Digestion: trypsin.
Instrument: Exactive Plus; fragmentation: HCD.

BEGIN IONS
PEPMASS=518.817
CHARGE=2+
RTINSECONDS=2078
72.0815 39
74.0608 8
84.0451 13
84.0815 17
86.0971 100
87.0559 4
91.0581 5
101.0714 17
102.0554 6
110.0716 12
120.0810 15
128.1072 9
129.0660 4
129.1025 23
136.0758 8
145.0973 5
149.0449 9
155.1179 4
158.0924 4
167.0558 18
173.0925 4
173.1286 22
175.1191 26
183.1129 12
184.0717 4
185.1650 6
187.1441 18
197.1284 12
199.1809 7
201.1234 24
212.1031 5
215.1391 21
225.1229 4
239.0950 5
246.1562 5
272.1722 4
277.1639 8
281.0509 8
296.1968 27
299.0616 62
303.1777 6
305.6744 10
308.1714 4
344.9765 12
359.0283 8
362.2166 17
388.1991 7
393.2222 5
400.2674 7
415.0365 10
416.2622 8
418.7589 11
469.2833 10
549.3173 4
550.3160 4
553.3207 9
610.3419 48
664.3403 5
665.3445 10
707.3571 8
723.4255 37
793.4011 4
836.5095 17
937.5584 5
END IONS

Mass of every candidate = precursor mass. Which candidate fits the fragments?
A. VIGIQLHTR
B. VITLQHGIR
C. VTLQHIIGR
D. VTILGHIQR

D, i.e. VTILGHIQR.

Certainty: secure, 99%
Interpreted peaks: 86.0971 = L/I immonium, 610.3419 = y5, 72.0815 = V immonium, 723.4255 = y6, 296.1968 = b3-H2O, 175.1191 = y1, 201.1234 = b2, 173.1286 = a2, 215.1391 = int TI, 187.1441 = int TI-CO, 836.5095 = y7, 101.0714 = Q immonium, 362.2166 = y6++, 84.0451 = Q-NH3 immonium, 197.1284 = int TI-H2O, 110.0716 = H immonium, 183.1129 = b2-H2O, 418.7589 = y7++, 305.6744 = y5++, 469.2833 = y8++, 553.3207 = y4, 74.0608 = T immonium, 416.2622 = y3, 277.1639 = y4++, 303.1777 = y2, 937.5584 = y8, 308.1714 = int LGH, 158.0924 = y1-NH3